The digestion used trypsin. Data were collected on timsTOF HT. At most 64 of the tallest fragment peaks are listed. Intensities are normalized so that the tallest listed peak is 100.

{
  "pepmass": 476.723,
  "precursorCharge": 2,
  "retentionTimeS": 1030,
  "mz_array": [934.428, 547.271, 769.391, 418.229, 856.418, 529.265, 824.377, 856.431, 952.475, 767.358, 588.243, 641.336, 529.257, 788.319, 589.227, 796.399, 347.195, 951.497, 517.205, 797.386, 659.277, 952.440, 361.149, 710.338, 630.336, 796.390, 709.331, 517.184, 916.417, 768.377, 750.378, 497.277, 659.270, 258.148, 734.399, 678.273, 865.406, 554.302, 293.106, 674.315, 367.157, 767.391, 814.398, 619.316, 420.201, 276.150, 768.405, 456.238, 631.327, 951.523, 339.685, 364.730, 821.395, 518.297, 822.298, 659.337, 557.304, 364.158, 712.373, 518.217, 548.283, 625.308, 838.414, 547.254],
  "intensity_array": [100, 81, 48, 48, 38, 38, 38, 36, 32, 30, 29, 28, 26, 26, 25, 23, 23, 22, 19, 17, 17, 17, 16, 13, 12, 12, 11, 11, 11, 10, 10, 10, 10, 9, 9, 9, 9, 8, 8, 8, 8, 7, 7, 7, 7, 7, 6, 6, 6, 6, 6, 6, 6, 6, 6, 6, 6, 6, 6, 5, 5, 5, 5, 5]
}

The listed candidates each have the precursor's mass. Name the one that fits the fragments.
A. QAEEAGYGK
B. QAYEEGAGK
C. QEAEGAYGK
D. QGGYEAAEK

QGGYEAAEK, choice D. Series b and y, matched ions: 1 for A, 2 for B, 1 for C and 7 for D.

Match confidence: 99%
Peak assignments:
mz,ion
276.150,y2
347.195,y3
418.229,y4
547.271,y5
710.338,y6
767.358,y7
824.377,y8
258.148,y2-H2O
529.265,y5-H2O
517.205,b5-H2O
588.243,b6-H2O
589.227,b6-NH3
659.277,b7-H2O
788.319,b8-H2O
952.440,prec